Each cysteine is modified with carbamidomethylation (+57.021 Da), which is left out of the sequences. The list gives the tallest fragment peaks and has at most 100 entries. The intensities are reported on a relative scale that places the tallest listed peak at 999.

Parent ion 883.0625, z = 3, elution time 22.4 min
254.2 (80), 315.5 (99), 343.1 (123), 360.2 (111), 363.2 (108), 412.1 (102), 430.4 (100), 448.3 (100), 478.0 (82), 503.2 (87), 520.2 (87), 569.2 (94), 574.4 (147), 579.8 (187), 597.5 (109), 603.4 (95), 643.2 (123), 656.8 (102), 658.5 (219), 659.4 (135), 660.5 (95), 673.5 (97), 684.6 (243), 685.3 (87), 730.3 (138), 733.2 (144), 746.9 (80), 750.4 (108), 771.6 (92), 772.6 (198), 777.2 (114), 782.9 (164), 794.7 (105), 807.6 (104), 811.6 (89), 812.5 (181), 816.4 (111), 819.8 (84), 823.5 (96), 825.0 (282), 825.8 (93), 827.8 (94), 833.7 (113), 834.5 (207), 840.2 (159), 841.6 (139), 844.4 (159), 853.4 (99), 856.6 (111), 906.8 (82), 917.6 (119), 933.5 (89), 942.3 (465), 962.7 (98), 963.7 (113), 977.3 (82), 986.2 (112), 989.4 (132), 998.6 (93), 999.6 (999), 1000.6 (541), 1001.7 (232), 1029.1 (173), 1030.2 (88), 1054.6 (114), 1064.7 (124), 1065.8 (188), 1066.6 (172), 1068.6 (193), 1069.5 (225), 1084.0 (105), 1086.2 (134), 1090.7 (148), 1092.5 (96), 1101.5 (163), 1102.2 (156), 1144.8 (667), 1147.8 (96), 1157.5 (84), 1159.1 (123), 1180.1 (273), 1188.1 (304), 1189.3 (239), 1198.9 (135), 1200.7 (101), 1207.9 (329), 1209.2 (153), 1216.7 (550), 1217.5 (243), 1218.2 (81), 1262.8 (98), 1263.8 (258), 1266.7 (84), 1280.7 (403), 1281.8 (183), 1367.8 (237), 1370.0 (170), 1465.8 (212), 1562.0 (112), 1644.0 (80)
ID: NTGSSGSSSFRPDSSGHGGNIRPSSPD - 99%
Theoretical neutral mass: 2646.1655 Da
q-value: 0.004
Measured neutral mass: 2646.166 Da
Residues the ladder does not order: N1-T2, G6-S7, F10-R11, P12-H17, G19-N20, R22-S25, P26-D27
Peaks accounted for:
y(6) 658.5
y(7) 771.6
y(10) 999.6
y(18) 2+ 942.3
y(20) 2+ 1029.1
y(22) 2+ 1101.5
y(23) 2+ 1144.8
y(24) 2+ 1188.1
y(25) 2+ 1216.7
b(4) 360.2
b(11) 1068.6
b(17) 2+ 825.0
b(18) 2+ 853.4
b(25) 2+ 1209.2
y(25)-H2O 2+ 1207.9
y(14) 2+ or b(14) 2+ 684.6
y(13) or b(13) 1280.7
y(14) or b(14) 1367.8
y(10) isotope 1000.6

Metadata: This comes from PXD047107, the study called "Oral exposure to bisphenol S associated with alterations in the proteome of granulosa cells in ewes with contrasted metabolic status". Biological source: Ovis aries. Recorded for this sample: strain: Ile-de-France; material: granulosa cells from preovulatory follicles; fraction: gel band 2. The peptides come from proteins digested with trypsin. The measurements were made on LTQ Orbitrap Velos. Expect fragment mass errors of up to 0.5 m/z.